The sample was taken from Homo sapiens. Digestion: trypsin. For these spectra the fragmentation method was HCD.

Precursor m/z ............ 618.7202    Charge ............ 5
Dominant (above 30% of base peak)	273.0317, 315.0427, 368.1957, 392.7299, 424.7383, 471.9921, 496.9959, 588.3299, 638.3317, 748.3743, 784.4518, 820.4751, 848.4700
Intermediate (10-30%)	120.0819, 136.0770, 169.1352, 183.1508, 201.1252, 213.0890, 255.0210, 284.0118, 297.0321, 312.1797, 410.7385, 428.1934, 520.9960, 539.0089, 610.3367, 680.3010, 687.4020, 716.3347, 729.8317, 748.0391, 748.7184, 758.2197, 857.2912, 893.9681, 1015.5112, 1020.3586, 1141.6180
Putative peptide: GRPPTEPLPDGWIM[+15.9949]TFHNSGVPVYLHR
Est. probability: 0.90
Modified residues: oxidation on M14
Elemental formula: C141H209N39O38S
Cleavages seen: 10 of 26
Protein's organism: Homo sapiens
Precursor neutral mass: 3088.565 Da
Stretches of unproven order: G1-E6, P9-D10, G11-W12, I13-H17, N18-V21, Y24-L25, H26-R27
Fragment assignments: {"312.1797": "y2", "588.3299": "y4", "687.4020": "y5", "784.4518": "y6", "392.7299": "y6++", "1141.6180": "y10", "893.9681": "y15++", "1015.5112": "y17++", "748.0391": "y19+++", "638.3317": "b6", "368.1957": "b7++", "848.4700": "b8", "424.7383": "b8++", "610.3367": "a6", "820.4751": "a8", "213.0890": "int. PD", "120.0819": "immonium F", "136.0770": "immonium Y", "748.3743": "y19+++ isotope"}